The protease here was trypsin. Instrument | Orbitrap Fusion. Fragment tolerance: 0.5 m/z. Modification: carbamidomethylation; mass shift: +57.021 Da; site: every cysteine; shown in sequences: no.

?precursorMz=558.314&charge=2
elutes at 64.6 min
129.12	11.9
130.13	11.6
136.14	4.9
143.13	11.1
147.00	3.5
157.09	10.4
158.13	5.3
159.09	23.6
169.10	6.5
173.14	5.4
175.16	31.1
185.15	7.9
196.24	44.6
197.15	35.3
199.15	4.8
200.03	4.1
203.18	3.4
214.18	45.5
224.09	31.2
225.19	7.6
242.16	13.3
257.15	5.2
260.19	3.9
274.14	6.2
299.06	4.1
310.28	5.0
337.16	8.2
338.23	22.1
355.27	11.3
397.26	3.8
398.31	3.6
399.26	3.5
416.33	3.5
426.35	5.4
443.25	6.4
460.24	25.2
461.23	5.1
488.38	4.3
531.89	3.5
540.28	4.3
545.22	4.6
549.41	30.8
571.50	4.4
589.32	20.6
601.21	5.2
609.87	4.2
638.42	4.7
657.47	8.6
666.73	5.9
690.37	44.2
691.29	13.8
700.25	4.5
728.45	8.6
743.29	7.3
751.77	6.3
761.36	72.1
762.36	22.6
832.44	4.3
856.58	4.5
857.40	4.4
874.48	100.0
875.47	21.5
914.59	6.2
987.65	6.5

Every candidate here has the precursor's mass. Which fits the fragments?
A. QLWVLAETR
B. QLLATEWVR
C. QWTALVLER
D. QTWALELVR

Option B.

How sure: 99%
Fragment matches:
y1-H2O	157.09
Imm-W	159.09
y1	175.16
a2	214.18
b2-H2O	224.09
b2	242.16
y2-NH3	257.15
y2	274.14
b3-H2O	337.16
b3-NH3	338.23
b3	355.27
b4	426.35
y3-NH3	443.25
y3	460.24
y3+i	461.23
parent-H2O²⁺	549.41
y4	589.32
b6-H2O	638.42
y5	690.37
y5+i	691.29
y6	761.36
y6+i	762.36
y7	874.48
y7+i	875.47
y8	987.65